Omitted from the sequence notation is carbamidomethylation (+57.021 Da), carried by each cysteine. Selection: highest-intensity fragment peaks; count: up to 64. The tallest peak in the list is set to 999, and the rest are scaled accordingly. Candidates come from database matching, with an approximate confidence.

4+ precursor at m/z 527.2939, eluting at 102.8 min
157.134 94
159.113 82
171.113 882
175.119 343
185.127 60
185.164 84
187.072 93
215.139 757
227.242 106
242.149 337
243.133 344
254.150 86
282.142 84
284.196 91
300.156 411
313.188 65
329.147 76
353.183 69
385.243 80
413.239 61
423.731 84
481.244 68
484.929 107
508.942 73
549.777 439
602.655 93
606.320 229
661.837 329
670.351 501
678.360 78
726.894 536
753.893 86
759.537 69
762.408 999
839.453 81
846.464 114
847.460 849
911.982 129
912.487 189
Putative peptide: AVLEGIALQIHDLAEAMRR - 0.99
PTMs: none | Molecular formula: C91H156N28O27S | Monoisotopic mass: 2105.1415 Da | Precursor error: +2.3 ppm | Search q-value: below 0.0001 | Source protein: Glycerol kinase (glpK, Q1CXI5) | Residues: 382-400 | Taxon: Myxococcus xanthus | Measured neutral mass: 2105.146 Da
Fragment annotation:
157.134  int. IA-28
171.113  b_2
175.119  y_1
185.127  int. IA
187.072  int. EG
215.139  int. LE-28
242.149  int. LQ
243.133  int. LE
282.142  int. LEG-18
284.196  b_3
300.156  int. LEG
313.188  int. ALQ
385.243  a_4
413.239  b_4
423.731  y_7^2
481.244  y_8^2
484.929  y_12^3
549.777  y_9^2
606.320  y_10^2
661.837  y_11-17^2
670.351  y_11^2
726.894  y_12^2
753.893  y_13-17^2
762.408  y_13^2
846.464  y_7
847.460  y_15^2
911.982  y_16^2
912.487  y_16^2 13C

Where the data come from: The material is from Myxococcus xanthus DK 1622. Proteolysis was carried out with trypsin. The experiment used Q Exactive as its mass spectrometer.